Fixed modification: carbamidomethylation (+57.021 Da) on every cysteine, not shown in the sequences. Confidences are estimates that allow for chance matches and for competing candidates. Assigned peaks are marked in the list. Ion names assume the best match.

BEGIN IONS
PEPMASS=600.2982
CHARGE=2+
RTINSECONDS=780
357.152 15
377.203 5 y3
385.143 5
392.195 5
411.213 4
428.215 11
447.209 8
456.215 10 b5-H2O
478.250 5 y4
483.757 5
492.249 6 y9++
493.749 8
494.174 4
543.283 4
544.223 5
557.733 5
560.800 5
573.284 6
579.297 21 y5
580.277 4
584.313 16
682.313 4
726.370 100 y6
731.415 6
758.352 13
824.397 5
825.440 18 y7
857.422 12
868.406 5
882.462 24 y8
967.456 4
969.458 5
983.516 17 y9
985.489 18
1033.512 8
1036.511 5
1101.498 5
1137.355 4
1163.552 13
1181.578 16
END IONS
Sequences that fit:
* ESTGVFTTTEK, high
Mods: none
Molecular formula: C51H82N12O21
Observed mass: 1198.582 Da
Peptide ends: one end was not made by the enzyme

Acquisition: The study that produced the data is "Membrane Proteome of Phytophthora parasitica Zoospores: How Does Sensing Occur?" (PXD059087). The sample comes from Phytophthora nicotianae. Digest: trypsin. These spectra were measured on timsTOF Pro.